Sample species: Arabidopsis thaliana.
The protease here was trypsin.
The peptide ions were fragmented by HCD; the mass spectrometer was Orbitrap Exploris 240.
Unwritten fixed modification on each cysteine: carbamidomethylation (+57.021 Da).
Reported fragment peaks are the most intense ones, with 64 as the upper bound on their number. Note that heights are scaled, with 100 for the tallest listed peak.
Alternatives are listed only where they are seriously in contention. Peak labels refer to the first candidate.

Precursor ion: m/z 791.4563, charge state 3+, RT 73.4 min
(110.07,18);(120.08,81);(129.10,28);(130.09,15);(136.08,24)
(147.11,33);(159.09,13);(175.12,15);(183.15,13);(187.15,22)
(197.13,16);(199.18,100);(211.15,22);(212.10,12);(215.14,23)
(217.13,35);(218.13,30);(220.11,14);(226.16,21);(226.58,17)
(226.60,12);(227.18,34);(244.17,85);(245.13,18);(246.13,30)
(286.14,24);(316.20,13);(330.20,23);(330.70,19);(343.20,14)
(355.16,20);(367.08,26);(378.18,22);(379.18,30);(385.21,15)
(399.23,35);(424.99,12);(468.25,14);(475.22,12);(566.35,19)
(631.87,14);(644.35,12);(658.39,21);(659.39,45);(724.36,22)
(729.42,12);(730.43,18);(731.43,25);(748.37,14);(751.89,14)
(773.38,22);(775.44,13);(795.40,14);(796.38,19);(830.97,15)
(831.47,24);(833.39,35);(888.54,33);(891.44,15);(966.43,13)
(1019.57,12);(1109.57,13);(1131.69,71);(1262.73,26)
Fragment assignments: 147.11 [y1], 244.17 [y2], 1131.69 [y10], 566.35 [y10++], 1262.73 [y11], 631.87 [y11++], 830.97 [y16++], 227.18 [b2], 399.23 [b4], 129.10 [y1-H2O], 130.09 [y1-NH3], 226.16 [y2-H2O], 729.42 [y14-H2O++], 199.18 [a2], 286.14 [internal LGD], 385.21 [internal LGDV], 110.07 [imm. H], 831.47 [y16++ iso1]
Matches:
#1 LLGDVTIANGGVMPNIHSLLLPK: 90%
Modified residues: none
Calculated monoisotopic mass: 2371.3297 Da
Mass error: +7.3 ppm
Cleavages seen: 7 of 22
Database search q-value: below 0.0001
From protein: Probable histone H2A.2 (At3g20670, Q9LHQ5)
Location: 98-120